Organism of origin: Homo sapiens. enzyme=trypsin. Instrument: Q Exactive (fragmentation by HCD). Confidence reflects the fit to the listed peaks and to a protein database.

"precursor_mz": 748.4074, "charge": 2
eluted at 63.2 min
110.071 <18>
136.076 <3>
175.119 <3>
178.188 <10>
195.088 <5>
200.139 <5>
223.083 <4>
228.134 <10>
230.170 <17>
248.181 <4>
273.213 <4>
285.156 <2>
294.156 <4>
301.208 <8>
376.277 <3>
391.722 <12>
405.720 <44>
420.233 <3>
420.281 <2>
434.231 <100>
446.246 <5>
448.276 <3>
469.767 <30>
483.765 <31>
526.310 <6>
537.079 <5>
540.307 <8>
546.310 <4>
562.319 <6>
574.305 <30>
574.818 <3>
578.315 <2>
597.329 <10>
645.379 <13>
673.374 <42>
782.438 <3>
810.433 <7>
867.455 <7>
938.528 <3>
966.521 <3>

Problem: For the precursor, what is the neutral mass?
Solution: Using (m/z − 1.00728) × 2, the mass is 1494.800 Da.

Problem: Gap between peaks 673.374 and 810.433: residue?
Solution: The gap equals 137.059 and corresponds to histidine (H), which has a residue mass of 137.059.

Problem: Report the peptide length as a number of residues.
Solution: It contains 12 residues.

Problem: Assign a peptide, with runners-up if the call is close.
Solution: (+229.16)-SEQVHGVINLGN
Probability: 0.99

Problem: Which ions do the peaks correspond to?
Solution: [(446.246, "b2"), (574.305, "b3"), (673.374, "b4"), (810.433, "b5"), (867.455, "b6"), (434.231, "b6^2"), (966.521, "b7"), (483.765, "b7^2"), (540.307, "b8^2"), (597.329, "b9^2"), (285.156, "y3-18"), (546.310, "a3"), (645.379, "a4"), (782.438, "a5"), (938.528, "a7"), (195.088, "int(HG)"), (200.139, "int(QV-28)"), (228.134, "int(QV)"), (294.156, "int(VHG)"), (110.071, "immonium H"), (230.170, "intact tag")]

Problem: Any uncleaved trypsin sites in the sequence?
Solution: It has none.

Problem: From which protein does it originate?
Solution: Spectrin alpha chain, erythrocytic 1 (SPTA1, P02549), residues 1552 to 1563.

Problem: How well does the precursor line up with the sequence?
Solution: The mass error is +0.6 ppm, as the calculated m/z is 748.4069.

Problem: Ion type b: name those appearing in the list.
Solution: b2, b3, b4, b5, b6, b7, b8 and b9.